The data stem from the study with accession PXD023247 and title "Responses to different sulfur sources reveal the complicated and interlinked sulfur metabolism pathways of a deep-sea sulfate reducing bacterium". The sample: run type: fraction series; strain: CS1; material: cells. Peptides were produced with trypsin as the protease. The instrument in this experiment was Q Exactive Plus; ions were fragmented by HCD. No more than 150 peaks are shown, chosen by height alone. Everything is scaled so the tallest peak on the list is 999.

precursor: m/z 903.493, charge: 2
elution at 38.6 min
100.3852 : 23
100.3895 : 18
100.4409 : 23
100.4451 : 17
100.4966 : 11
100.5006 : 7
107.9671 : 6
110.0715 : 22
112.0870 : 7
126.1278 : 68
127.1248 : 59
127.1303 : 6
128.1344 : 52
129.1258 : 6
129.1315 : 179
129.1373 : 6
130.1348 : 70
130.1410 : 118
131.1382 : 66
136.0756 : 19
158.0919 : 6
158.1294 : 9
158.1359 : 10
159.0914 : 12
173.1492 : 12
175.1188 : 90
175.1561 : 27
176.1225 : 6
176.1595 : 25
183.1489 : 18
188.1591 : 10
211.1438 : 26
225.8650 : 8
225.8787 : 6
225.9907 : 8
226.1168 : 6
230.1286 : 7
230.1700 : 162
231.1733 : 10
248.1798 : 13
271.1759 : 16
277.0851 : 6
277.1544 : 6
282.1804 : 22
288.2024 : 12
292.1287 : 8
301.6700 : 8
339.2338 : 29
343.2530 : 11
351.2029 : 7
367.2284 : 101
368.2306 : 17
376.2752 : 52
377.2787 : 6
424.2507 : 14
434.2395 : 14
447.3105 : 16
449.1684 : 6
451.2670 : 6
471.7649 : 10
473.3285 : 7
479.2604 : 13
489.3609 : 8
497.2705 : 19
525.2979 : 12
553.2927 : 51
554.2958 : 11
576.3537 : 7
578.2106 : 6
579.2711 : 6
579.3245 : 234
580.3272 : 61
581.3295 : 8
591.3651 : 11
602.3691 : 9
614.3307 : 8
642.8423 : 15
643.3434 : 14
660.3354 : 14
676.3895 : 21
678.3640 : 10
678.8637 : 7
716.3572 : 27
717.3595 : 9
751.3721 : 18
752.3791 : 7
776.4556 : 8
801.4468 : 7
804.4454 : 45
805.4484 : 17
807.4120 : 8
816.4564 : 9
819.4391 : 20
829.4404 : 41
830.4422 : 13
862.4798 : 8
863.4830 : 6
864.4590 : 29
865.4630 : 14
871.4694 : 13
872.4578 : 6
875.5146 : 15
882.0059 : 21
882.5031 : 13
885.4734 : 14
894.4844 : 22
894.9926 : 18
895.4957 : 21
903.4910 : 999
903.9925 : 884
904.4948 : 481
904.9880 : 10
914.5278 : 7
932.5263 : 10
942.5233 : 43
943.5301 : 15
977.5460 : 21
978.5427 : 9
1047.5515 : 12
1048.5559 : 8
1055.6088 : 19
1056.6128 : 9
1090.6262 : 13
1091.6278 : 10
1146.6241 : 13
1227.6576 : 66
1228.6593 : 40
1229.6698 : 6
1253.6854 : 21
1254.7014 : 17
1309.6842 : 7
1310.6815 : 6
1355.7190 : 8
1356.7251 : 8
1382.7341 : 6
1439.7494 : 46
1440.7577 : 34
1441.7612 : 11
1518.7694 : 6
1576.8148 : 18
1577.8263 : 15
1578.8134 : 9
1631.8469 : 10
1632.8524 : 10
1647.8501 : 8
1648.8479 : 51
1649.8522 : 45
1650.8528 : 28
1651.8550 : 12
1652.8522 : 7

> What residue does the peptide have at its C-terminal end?
R, that is, arginine.

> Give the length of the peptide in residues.
Residues: 14.

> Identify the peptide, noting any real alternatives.
[TMT6plex]-HGEYLILGDGAYLR, 99%

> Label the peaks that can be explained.
175.1188 [y1 +R]; 288.2024 [y2 +L]; 451.2670 [y3 +Y]; 579.3245 [y5 +GA]; 751.3721 [y7 +GD]; 864.4590 [y8 +L]; 977.5460 [y9 +I]; 1090.6262 [y10 +L]; 1253.6854 [y11 +Y]; 1382.7341 [y12 +E]; 1439.7494 [y13 +G]; 367.2284 [b1 +[TMT6plex]-H]; 424.2507 [b2 +G]; 553.2927 [b3 +E]; 716.3572 [b4 +Y]; 829.4404 [b5 +L]; 942.5233 [b6 +I]; 1055.6088 [b7 +L]; 1227.6576 [b9 +GD]; 614.3307 [b9²⁺]; 642.8423 [b10²⁺ +G]; 1355.7190 [b11 +A]; 678.3640 [b11²⁺]; 1518.7694 [b12 +Y]; 1631.8469 [b13 +L]; 158.0919 [y1-NH3]; 271.1759 [y2-NH3]; 434.2395 [y3-NH3]; 339.2338 [a1]; 525.2979 [a3]; 801.4468 [a5]; 914.5278 [a6]; 894.4844 [precursor-H2O²⁺]; 903.4910 [precursor²⁺]; 277.1544 [internal YL]; 292.1287 [internal GAY]; 110.0715 [H immonium]; 112.0870 [R-NH3 immonium]; 136.0756 [Y immonium]; 230.1700 [cleaved tag]; 126.1278 [reporter]; 127.1248 [reporter]; 127.1303 [reporter]; 128.1344 [reporter]; 129.1258 [reporter]; 129.1315 [reporter]; 129.1373 [reporter]; 130.1348 [reporter]; 130.1410 [reporter]; 131.1382 [reporter]; 176.1225 [y1 iso1]; 231.1733 [cleaved tag iso1]; 368.2306 [b1 iso1]; 554.2958 [b3 iso1]; 580.3272 [y5 iso1]; 581.3295 [y5 iso2]; 643.3434 [b10²⁺ iso1]; 678.8637 [b11²⁺ iso1]; 717.3595 [b4 iso1]; 752.3791 [y7 iso1]; 830.4422 [b5 iso1]; 865.4630 [y8 iso1]; 894.9926 [precursor-H2O²⁺ iso1]; 895.4957 [precursor-H2O²⁺ iso2]; 903.9925 [precursor²⁺ iso1]; 904.4948 [precursor²⁺ iso2]; 943.5301 [b6 iso1]; 978.5427 [y9 iso1]; 1056.6128 [b7 iso1]; 1091.6278 [y10 iso1]; 1228.6593 [b9 iso1]; 1229.6698 [b9 iso2]; 1356.7251 [b11 iso1]; 1440.7577 [y13 iso1]; 1441.7612 [y13 iso2]; 1632.8524 [b13 iso1]

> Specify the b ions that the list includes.
b1, b2, b3, b4, b5, b6, b7, b9, b10, b11, b12 and b13.

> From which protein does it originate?
Uncharacterized protein (DQK91_11690, A0A6P1ZI58), residues 30 to 43.

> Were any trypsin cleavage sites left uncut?
None were missed.

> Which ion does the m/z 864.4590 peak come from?
m/z 864.4590 is identified as y8, representing the last 8 residues (LGDGAYLR), charge 1+.